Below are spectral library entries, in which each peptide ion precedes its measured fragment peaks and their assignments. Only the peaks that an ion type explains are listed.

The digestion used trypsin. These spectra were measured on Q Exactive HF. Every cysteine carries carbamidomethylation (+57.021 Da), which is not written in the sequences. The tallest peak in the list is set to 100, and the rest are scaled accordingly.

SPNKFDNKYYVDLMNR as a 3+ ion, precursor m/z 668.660
1094.530=2.4 b9
1073.507=45.3 y8
931.464=13.9 b8
910.445=100.0 y7
901.924=2.4 y14-NH3++
892.426=5.4 y7-H2O
853.430=8.4 y13++
844.911=2.3 y13-NH3++
844.423=2.0 y13-H2O++
803.362=9.4 b7
789.372=12.0 y12++
786.341=2.9 b7-NH3
747.380=62.7 y6
730.350=5.2 y6-NH3
689.321=10.9 b6
678.831=2.3 b11++
662.987=7.6 p-NH3+++
658.328=5.3 y10++
648.313=57.5 y5
629.301=6.7 b10++
620.786=2.2 b10-NH3++
607.295=5.7 y14+++
602.297=2.5 int(PNKFD)
601.297=2.1 y9++
574.294=5.5 b5
556.290=2.1 b5-H2O
547.767=19.4 b9++
538.762=11.4 b9-H2O++
533.287=41.5 y4
505.243=5.3 int(NKFD)
466.232=8.1 b8++
457.725=7.9 b8-NH3++
457.231=2.8 b8-H2O++
427.230=8.2 b4
420.201=14.1 y3
410.201=2.1 b4-NH3
403.175=2.0 y3-NH3
391.197=2.3 int(KFD)
340.197=5.0 int(PNK)
327.134=6.8 int(YY)
299.137=15.5 b3
289.161=2.0 y2
282.107=2.5 b3-NH3
281.124=4.6 b3-H2O
272.135=2.3 y2-NH3
263.138=2.1 int(YV)
243.147=8.0 int(NK)
235.144=7.1 int(YV-CO)
212.102=4.7 int(PN)
185.092=14.9 b2
184.108=5.4 int(PN-CO)
175.119=18.7 y1
157.097=22.3 a2
How sure: near certain, 99%